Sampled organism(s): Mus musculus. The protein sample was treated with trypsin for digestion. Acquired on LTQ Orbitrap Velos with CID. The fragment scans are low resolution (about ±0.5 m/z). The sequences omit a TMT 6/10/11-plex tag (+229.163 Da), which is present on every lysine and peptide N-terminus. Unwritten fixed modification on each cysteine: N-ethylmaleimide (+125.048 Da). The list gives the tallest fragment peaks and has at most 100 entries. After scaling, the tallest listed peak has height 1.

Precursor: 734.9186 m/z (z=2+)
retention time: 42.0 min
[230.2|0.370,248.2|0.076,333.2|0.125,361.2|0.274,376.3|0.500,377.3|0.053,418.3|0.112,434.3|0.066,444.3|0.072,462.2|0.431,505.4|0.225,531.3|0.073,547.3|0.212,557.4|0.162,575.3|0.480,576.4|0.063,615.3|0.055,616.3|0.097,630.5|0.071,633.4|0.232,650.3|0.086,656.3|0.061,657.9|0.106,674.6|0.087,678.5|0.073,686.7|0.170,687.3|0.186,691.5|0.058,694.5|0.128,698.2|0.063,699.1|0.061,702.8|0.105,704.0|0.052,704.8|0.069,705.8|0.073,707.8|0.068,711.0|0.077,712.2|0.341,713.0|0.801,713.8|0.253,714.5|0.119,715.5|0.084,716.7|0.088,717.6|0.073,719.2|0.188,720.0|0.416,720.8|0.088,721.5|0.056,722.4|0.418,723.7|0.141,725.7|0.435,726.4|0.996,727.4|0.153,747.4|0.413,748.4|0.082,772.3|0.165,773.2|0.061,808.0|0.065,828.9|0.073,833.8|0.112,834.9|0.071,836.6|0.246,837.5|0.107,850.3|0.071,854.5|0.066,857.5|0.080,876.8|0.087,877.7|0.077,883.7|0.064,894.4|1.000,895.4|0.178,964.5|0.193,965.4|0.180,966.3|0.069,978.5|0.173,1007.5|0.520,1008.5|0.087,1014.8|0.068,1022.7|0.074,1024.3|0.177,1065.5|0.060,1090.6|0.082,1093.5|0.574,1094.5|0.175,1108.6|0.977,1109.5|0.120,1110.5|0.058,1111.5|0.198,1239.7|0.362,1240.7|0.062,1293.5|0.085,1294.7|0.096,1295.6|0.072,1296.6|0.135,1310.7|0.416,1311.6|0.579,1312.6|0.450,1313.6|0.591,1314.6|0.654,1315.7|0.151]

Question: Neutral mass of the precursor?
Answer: By the relation M = (m/z − 1.00728) × 2, M is 1467.823 Da.

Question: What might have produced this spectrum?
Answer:
* MTLFNQEK: confident

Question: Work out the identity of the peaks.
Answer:
y1 +K	376.3
y2 +E	505.4
y3 +Q	633.4
y4 +N	747.4
y5 +F	894.4
y6 +L	1007.5
y7 +T	1108.6
b1 +M	361.2
b2 +T	462.2
b3 +L	575.3
b4 +F	722.4
b5 +N	836.6
b6 +Q	964.5
b7 +E	1093.5
y3-H2O	615.3
y3-NH3	616.3
y7-H2O	1090.6
b2-H2O	444.3
b3-H2O	557.4
a1	333.2
a2	434.3
a3	547.3
p-H2O++	725.7
y1 M+1	377.3
b3 M+1	576.4
y4 M+1	748.4
b5 M+1	837.5
y5 M+1	895.4
y6 M+1	1008.5
b7 M+1	1094.5
y7 M+1	1109.5

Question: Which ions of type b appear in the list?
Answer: b1, b2, b3, b4, b5, b6 and b7.

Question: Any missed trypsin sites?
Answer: Count: 0.

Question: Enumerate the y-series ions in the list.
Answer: y1, y2, y3, y4, y5, y6 and y7.

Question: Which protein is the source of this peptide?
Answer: Tyrosine-protein phosphatase non-receptor type 4 (Ptpn4, Q9WU22), residues 797 to 804.